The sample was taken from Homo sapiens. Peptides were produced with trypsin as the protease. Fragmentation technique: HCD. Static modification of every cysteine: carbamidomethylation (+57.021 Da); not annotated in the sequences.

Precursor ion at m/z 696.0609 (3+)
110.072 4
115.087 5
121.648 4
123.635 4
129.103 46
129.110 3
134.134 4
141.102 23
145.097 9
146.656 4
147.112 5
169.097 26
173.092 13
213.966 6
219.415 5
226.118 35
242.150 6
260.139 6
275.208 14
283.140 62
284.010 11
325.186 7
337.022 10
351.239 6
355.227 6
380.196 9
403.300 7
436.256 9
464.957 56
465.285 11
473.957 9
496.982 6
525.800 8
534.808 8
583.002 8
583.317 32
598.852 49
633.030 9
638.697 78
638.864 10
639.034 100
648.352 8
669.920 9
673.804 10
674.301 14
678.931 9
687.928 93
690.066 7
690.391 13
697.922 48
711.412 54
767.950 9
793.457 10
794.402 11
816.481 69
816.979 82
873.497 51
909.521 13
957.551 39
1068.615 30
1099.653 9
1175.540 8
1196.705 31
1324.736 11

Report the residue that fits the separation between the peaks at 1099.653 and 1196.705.
A gap of 97.052 fits proline (P), residue mass 97.053.

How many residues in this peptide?
Number of residues: 20.

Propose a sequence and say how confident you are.
ATPANPLPQPPKDGDAIKKK
Probability correct: 0.99
Could also be: nothing close

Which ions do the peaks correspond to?
y1-H2O 129.10
a2 145.10
y1 147.11
b2 173.09
a3 242.15
y2 275.21
internal PAN 283.14
internal NPL 325.19
y3 403.30
internal PLPQ 436.26
y11²⁺ 598.85
y18³⁺ 638.70
y18³⁺+i 639.03
precursor-H2O³⁺ 690.07
precursor-NH3³⁺ 690.39
y13²⁺ 711.41
y14²⁺ 767.95
y15²⁺ 816.48
y15²⁺+i 816.98
y16²⁺ 873.50
y18²⁺ 957.55
y10 1099.65
y11 1196.71
y12 1324.74